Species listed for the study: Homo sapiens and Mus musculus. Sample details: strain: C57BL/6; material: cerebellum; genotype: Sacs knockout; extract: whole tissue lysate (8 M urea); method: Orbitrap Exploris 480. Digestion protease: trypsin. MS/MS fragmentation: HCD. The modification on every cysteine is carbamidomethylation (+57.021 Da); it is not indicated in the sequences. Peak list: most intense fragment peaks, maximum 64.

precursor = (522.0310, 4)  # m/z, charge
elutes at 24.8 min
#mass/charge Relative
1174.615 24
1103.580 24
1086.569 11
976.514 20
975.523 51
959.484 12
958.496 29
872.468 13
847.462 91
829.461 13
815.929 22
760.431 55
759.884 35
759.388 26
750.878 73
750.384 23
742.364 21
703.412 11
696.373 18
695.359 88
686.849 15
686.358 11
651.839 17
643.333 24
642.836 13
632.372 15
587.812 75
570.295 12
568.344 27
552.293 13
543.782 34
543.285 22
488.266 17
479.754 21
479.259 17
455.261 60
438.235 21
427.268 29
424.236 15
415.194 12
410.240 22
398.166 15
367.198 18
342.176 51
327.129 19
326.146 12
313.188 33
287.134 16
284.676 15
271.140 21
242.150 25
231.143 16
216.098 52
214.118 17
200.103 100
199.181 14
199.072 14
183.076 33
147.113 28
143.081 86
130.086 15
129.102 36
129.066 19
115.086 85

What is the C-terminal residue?
K, that is, lysine.

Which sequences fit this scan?
AAAQLLQSQAQQSGAQQTKK
Confidence: high
Runners-up: none

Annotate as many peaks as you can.
147.113 is y1 | 632.372 is y5 | 703.412 is y6 | 760.431 is y7 | 847.462 is y8 | 424.236 is y8^2+ | 975.523 is y9 | 488.266 is y9^2+ | 1103.580 is y10 | 552.293 is y10^2+ | 1174.615 is y11 | 587.812 is y11^2+ | 651.839 is y12^2+ | 695.359 is y13^2+ | 759.388 is y14^2+ | 815.929 is y15^2+ | 872.468 is y16^2+ | 143.081 is b2 | 214.118 is b3 | 342.176 is b4 | 455.261 is b5 | 568.344 is b6 | 129.102 is y1-18 | 130.086 is y1-17 | 829.461 is y8-18 | 958.496 is y9-17 | 479.259 is y9-18^2+ | 479.754 is y9-17^2+ | 543.285 is y10-18^2+ | 543.782 is y10-17^2+ | 642.836 is y12-18^2+ | 643.333 is y12-17^2+ | 686.358 is y13-18^2+ | 686.849 is y13-17^2+ | 750.384 is y14-18^2+ | 750.878 is y14-17^2+ | 438.235 is b5-17 | 115.086 is a2 | 427.268 is a5 | 129.066 is int. GA | 200.103 is int. AQ | 216.098 is int. QS | 242.150 is int. QL | 271.140 is int. AAQ | 287.134 is int. SQA | 313.188 is int. AQL | 415.194 is int. QSQA | 759.884 is y14^2+ isotope